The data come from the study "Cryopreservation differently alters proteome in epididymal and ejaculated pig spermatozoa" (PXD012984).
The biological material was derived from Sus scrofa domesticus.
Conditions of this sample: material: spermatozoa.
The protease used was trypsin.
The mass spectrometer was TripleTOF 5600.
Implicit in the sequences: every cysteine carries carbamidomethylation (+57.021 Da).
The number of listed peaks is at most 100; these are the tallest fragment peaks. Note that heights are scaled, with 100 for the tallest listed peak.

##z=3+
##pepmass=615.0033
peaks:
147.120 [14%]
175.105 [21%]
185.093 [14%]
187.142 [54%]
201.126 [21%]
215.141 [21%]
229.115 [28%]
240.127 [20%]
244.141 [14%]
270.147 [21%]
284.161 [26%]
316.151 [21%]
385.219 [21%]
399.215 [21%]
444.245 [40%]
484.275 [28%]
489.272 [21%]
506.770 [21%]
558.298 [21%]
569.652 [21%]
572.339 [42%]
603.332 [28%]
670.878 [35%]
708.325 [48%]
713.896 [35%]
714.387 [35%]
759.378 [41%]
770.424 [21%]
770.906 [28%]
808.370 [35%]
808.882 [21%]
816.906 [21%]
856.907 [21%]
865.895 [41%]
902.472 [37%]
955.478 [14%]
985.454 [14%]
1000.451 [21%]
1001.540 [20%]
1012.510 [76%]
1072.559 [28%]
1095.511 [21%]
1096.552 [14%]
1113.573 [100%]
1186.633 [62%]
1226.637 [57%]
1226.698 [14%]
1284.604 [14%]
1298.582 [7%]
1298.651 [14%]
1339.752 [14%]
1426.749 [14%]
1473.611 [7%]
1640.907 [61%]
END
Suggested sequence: TTTLSILTGFYRPTSGK
Confidence: very strong, 99%
Next best: none found
Chemical formula: C83H135N21O26 | Calculated mass: 1841.9887 Da | Mass error: -0.3 ppm | Explained intensity: 31% | Bond coverage: 8 of 16 | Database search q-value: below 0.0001 | Order taken from the database: G9-R12, P13-K17
Fragment matches: 175.105 -> a2, 185.093 -> b2-H2O, 489.272 -> y5, 506.770 -> y9(2+), 713.896 -> y13(2+), 770.424 -> y14(2+), 1012.510 -> y9, 1096.552 -> y10-NH3, 1113.573 -> y10, 1226.637 -> y11, 1339.752 -> y12, 1426.749 -> y13, 1640.907 -> y15